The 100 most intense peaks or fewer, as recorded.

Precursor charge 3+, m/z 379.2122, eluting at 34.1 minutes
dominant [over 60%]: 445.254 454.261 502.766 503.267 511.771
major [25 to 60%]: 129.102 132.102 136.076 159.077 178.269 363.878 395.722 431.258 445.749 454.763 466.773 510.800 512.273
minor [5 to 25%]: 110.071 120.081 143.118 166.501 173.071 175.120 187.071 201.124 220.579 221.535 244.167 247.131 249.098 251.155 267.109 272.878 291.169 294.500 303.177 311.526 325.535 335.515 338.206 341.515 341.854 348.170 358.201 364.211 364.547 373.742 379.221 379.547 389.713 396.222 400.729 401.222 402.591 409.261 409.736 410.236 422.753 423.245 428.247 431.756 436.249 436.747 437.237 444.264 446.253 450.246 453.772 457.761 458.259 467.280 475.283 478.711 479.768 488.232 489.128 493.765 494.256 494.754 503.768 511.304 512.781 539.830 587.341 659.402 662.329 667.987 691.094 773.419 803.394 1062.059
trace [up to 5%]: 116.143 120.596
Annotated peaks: 502.77 is b8++, 445.25 is b7++, 503.27 is b8++ iso1, 466.77 is y7-NH3++, 132.10 is y1, 395.72 is b6++, 136.08 is Imm-Y, 159.08 is a2, 510.80 is y8++, 503.77 is b8++ iso2, 475.28 is y7++, 396.22 is b6++ iso1, 436.75 is b7-NH3++, 488.23 is b4-H2O, 436.25 is b7-H2O++, 493.77 is b8-H2O++, 662.33 is b5, 511.30 is y8++ iso1, 494.26 is b8-NH3++, 247.13 is y2, 187.07 is b2
ID: DAYRRKVDL
Probability: 0.99
Other contenders: none close
Modifications: none
Molecular formula: C49H82N16O15
Monoisotopic mass: 1134.6146 Da
Error: +0.2 ppm
Bonds covered: 6 of 8
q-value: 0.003
Protein: TBC1 domain family member 31 (TBC1D31, Q96DN5)
Location: 851-859
Protein's organism: Homo sapiens
Neutral mass: 1134.615 Da
Order taken from the database: Y3-R5

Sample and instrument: Sample organism: Homo sapiens. Sample conditions: clinical group: acute myeloid leukemia; extract: HLA-bound peptides (immunoprecipitation). Protease digestion: not performed. Fragmented using HCD.